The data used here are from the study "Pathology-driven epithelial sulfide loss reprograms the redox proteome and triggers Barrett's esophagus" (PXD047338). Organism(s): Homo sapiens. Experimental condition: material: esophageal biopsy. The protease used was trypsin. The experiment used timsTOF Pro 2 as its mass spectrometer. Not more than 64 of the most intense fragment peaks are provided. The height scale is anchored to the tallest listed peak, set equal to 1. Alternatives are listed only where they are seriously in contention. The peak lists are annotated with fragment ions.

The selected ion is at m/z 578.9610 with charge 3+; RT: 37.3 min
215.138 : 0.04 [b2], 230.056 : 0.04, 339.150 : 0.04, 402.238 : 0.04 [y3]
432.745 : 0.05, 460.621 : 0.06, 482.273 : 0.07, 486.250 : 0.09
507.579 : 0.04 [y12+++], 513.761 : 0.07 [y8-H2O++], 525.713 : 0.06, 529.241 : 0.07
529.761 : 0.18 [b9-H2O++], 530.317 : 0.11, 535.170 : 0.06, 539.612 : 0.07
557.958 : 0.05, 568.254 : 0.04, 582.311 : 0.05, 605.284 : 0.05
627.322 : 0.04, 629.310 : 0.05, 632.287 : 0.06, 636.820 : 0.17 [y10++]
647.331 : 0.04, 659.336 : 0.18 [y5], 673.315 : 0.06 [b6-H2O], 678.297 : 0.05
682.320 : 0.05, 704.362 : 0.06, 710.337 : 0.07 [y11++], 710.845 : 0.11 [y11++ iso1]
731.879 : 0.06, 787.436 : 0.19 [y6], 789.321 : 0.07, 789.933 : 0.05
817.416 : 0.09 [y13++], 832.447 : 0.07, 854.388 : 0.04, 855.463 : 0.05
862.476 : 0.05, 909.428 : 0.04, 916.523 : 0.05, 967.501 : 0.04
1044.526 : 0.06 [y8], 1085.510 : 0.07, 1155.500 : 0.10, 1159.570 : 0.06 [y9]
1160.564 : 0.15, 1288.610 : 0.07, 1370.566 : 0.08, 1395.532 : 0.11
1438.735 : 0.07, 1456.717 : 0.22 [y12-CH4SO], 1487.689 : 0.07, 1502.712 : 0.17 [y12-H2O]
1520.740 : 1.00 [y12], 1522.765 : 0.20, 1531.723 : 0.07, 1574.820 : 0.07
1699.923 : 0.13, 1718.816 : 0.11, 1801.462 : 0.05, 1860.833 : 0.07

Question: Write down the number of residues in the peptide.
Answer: Residues: 14.

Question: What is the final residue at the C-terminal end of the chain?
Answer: Arginine [R].

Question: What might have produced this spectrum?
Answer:
1) TITM(ox)LDEQKEQLNR (confidence 99%)